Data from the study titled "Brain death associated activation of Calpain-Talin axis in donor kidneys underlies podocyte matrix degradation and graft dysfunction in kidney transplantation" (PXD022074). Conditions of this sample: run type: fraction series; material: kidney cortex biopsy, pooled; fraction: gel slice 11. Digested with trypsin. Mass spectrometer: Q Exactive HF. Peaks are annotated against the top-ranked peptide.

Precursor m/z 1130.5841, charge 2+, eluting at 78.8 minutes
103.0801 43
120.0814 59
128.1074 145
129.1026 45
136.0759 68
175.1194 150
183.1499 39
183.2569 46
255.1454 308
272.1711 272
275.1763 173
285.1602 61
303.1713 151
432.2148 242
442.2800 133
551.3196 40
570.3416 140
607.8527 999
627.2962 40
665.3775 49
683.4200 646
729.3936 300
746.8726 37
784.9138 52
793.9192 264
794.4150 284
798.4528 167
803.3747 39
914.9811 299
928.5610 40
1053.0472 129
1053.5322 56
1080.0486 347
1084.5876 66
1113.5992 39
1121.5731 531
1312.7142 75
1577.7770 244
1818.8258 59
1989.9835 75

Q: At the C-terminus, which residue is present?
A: Arginine (R)

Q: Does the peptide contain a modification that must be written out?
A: Modified: yes (acetylation on the N-terminus).

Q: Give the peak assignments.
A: 607.8527 (y(10)++) | 683.4200 (y(6)) | 1121.5731 (precursor-H2O++) | 255.1454 (y(2)-NH3) | 729.3936 (y(12)++) | 914.9811 (y(15)++) | 794.4150 (y(13)++ isotope) | 272.1711 (y(2)) | 793.9192 (y(13)++) | 1577.7770 (b(12)) | 432.2148 (b(3)) | 275.1763 (a(2)) | 798.4528 (y(7)) | 303.1713 (b(2)) | 175.1194 (y(1)) | 128.1074 (a(1)) | 570.3416 (y(5)) | 442.2800 (y(4)) | 1053.0472 (y(17)++) | 1312.7142 (y(11)-NH3) | 1084.5876 (y(9)-NH3) | 285.1602 (b(2)-H2O) | 120.0814 (F immonium) | 784.9138 (y(13)-H2O++) | 665.3775 (y(11)++) | 551.3196 (y(9)++) | 803.3747 (b(6))

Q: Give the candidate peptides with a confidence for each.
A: [Acetyl]-LFELEEQDLFRDIQGLPR
Probability correct: 0.85
Competing matches: none of these (prob. 0.15)

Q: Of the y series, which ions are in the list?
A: y1, y2, y4, y5, y6, y7, y9, y10, y11, y12, y13, y15 and y17.

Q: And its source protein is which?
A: EH domain-containing protein 2 (EHD2, Q9NZN4), residues 270 to 287.

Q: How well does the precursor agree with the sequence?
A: With a calculated m/z of 1130.5841, the error comes to 0.0 ppm.

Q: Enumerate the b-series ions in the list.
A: b2, b3, b6 and b12.